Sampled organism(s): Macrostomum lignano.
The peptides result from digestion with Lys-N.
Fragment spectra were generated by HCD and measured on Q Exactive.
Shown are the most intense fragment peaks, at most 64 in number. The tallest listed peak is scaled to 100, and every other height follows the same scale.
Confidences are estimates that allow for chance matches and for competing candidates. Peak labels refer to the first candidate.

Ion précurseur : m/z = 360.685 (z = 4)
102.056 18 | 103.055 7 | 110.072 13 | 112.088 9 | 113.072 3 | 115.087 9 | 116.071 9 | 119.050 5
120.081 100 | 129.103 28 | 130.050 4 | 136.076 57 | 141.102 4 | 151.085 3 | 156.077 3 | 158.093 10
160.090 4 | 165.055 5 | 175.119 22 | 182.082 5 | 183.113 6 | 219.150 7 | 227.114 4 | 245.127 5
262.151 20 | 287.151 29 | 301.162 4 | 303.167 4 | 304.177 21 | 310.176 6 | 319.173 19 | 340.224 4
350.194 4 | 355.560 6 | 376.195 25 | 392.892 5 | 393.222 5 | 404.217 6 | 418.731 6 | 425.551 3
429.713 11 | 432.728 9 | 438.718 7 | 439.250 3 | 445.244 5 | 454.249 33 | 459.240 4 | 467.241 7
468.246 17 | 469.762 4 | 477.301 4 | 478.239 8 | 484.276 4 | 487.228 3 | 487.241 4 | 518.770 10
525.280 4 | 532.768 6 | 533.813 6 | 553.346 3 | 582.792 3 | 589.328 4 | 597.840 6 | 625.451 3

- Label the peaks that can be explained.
  y1 = 175.119; y2 = 262.151; y3 = 319.173; y3++ = 160.090; y4 = 376.195; y9++ = 438.718; y10++ = 487.241; b2 = 304.177; b3 = 467.241; b6++ = 404.217; b7++ = 432.728; b8++ = 468.246; b9++ = 532.768; y1-NH3 = 158.093; y2-NH3 = 245.127; y3-H2O = 301.162; y3-H2O++ = 151.085; y5-H2O = 487.228; y9-H2O++ = 429.713; y10-H2O++ = 478.239; b2-NH3 = 287.151; b8-H2O++ = 459.240; a3 = 439.250; imm. E = 102.056; imm. R-NH3 = 112.088; imm. F = 120.081; imm. Y = 136.076

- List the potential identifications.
  FRYPSRGAEGGSR [99%]

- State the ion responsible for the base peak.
  At m/z 120.081: imm. F, corresponding to the immonium ion of phenylalanine.

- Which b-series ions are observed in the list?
  b2, b3, b6, b7, b8 and b9.

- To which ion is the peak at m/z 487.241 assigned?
  The annotation at m/z 487.241 is y10++, which stands for the last 10 residues (PSRGAEGGSR), charge 2+.